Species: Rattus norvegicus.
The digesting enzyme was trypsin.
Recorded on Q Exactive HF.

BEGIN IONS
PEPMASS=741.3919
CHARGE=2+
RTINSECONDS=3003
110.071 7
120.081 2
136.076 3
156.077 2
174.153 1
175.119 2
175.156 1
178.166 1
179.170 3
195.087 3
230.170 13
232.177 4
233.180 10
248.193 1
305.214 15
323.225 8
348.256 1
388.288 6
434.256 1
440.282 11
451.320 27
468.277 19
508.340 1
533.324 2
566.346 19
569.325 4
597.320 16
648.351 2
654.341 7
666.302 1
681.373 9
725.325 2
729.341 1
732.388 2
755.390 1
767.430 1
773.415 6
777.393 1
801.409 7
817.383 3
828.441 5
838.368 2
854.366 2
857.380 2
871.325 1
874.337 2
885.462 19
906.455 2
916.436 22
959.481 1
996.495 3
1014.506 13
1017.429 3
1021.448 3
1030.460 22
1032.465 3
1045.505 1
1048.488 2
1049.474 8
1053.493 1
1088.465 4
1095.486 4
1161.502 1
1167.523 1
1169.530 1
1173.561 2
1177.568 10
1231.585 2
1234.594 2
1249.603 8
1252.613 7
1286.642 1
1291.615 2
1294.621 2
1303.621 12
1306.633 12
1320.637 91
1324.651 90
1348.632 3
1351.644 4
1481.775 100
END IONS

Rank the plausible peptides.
{"(+304.21)-YEGFDDK(+304.21)": 0.99}

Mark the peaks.
F immonium 120.08
Y immonium 136.08
tag ion 305.21
a1+ 440.28
y1+ 451.32
b1+ 468.28
y2+ 566.35
a2+ 569.33
b2+ 597.32
b3+ 654.34
y3+ 681.37
prec-H2O++ 732.39
a4+ 773.42
b4+ 801.41
y4+ 828.44
y5+ 885.46
b5+ 916.44
y6-H2O+ 996.50
y6+ 1014.51
prec+ 1481.78